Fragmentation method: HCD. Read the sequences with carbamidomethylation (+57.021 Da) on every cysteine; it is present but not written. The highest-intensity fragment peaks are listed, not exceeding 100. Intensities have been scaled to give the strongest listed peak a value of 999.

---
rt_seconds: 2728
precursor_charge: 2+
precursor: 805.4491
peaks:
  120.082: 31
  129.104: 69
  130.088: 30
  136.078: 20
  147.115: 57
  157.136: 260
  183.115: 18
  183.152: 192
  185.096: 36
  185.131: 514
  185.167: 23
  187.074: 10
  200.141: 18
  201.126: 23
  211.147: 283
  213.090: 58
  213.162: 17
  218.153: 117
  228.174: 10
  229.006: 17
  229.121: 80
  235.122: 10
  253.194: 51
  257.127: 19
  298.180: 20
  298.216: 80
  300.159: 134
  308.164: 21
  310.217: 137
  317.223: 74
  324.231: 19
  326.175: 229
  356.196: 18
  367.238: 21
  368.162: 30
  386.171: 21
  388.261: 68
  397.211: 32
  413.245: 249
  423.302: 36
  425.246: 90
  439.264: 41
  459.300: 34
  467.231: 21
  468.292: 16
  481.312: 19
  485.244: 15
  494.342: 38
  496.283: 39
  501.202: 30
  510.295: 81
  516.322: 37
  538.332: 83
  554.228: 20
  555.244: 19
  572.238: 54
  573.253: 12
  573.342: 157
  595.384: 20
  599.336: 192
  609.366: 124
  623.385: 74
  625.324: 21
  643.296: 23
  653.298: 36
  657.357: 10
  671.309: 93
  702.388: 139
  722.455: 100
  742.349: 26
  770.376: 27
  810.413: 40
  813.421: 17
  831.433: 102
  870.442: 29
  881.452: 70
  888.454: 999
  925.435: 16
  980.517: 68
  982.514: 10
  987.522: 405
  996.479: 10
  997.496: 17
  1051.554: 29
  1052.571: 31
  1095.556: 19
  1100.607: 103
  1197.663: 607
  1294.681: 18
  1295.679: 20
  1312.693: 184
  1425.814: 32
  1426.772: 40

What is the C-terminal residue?
That is lysine (K).

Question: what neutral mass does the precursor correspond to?
Applying (m/z − 1.00728) × 2 yields 1608.884 Da.

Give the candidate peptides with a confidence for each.
- LAIDPLVGEEGGAAVAK (prob. 0.99)

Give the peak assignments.
147.12: y1, 218.15: y2, 317.22: y3, 388.26: y4, 459.30: y5, 516.32: y6, 573.34: y7, 702.39: y8, 831.43: y9, 888.45: y10, 987.52: y11, 1100.61: y12, 1197.66: y13, 599.34: y13^2, 1312.69: y14, 185.13: b2, 298.22: b3, 413.25: b4, 510.30: b5, 623.39: b6, 722.46: b7, 129.10: y1-18, 130.09: y1-17, 200.14: y2-18, 201.13: y2-17, 813.42: y9-18, 870.44: y10-18, 1294.68: y14-18, 157.14: a2, 183.15: internal-PL-28, 185.10: internal-DP-28, 185.17: internal-LV-28, 187.07: internal-GE, 211.15: internal-PL, 213.09: internal-DP, 213.16: internal-LV, 229.12: internal-ID, 257.13: internal-GGAA, 300.16: internal-AID, 310.22: internal-PLV, 326.18: internal-IDP, 367.24: internal-PLVG, 397.21: internal-AIDP, 425.25: internal-DPLV, 439.26: internal-IDPL, 496.28: internal-PLVGE, 625.32: internal-PLVGEE, 1295.68: y14-18+i